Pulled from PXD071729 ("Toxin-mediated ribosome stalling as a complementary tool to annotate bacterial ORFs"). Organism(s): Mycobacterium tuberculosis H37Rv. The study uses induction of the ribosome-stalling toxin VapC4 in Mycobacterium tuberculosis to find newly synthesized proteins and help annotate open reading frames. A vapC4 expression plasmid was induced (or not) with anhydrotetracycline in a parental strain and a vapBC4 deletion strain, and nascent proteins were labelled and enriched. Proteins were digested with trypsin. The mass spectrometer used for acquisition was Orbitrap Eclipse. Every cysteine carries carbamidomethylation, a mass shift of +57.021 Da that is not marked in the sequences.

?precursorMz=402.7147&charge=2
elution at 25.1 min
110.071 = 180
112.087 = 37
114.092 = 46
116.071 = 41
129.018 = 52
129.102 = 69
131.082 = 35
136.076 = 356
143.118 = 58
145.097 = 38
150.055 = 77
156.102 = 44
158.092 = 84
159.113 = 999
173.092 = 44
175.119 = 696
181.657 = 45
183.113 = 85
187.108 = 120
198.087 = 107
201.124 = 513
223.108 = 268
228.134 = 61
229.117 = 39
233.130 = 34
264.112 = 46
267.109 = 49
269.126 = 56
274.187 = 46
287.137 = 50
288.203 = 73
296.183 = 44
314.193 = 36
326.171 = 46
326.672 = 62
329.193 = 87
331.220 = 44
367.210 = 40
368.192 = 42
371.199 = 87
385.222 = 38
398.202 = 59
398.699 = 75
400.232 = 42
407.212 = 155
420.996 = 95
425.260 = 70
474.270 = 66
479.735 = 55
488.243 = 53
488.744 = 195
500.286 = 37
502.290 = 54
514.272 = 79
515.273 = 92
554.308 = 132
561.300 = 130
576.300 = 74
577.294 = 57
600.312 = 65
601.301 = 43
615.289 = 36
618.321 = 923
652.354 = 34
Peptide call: SVGSAVER
Confidence in the match: confident
Also possible: none
Molecular formula: C32H57N11O13; Monoisotopic mass: 803.4137 Da; Error: +1.4 ppm; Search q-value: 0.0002; Protein's organism: Mycobacterium tuberculosis; Measured neutral mass: 803.415 Da
Ion assignments: 159.113 = a2; 618.321 = y6; 175.119 = y1; 201.124 = int. VE-CO; 561.300 = y5; 187.108 = b2; 158.092 = y1-NH3; 474.270 = y4; 600.312 = y6-H2O; 287.137 = y2-NH3; 601.301 = y6-NH3; 229.117 = int. VE; 385.222 = y3-H2O; 112.087 = immonium R-NH3